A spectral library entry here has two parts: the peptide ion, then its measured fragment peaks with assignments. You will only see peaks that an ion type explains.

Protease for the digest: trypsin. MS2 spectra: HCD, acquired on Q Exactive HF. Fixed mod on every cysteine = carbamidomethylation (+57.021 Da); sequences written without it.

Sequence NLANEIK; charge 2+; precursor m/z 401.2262
129.102;31 y1-H2O
130.086;17 y1-NH3
147.113;34 y1
157.134;20 internal-LA-CO
185.129;6 internal-LA
186.088;9 internal-AN
200.139;100 a2
211.108;6 b2-NH3
228.134;16 b2
244.093;7 internal-NE
260.197;34 y2
299.172;6 b3
315.130;34 internal-ANE
357.179;6 internal-NEI
371.229;7 y3-H2O
389.240;6 y3
428.215;8 internal-LANE
503.282;24 y4
574.320;96 y5
687.397;8 y6
Confidence: 99%

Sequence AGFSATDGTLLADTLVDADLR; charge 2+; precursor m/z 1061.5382
120.081;21 imm. F
288.202;81 y2
589.297;47 y5
632.264;19 b7-H2O
688.362;27 y6
902.492;17 y8
1017.523;58 y9
1088.555;95 y10
1201.646;100 y11
1314.703;50 y12
1472.801;32 y14
1587.833;25 y15
Confidence: 99%

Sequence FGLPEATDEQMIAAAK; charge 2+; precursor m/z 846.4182
120.081;7 imm. F
129.102;9 y1-H2O
147.113;9 y1
199.107;19 internal-PE-CO
205.097;26 b2
218.150;8 y2
227.103;42 internal-PE
289.189;8 y3
298.139;28 internal-PEA
318.177;7 b3
327.204;7 internal-IAAA
342.213;10 y4-H2O
360.224;32 y4
678.819;7 y13-H2O 2+
687.833;100 y13 2+
976.478;10 y9
1077.525;26 y10
1148.566;40 y11
1277.599;10 y12
1374.661;29 y13
Confidence: 99%

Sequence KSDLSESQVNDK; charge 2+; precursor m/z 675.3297
129.102;100 y1-H2O
147.113;21 y1
216.135;17 b2
331.160;17 b3
376.181;48 y3
666.315;23 precursor-H2O 2+
666.823;40 precursor-NH3 2+
906.411;31 y8
1221.565;66 y11
Confidence: 99%

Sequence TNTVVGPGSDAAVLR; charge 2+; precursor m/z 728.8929
175.119;20 y1
212.102;6 internal-GPG
216.098;25 b2
299.136;42 b3-H2O
317.148;31 b3
357.213;32 internal-TVVG
398.206;42 b4-H2O
416.216;29 b4
529.348;12 y5
554.296;5 b6-H2O
885.479;41 y9
942.500;100 y10
1041.570;75 y11
Confidence: 99%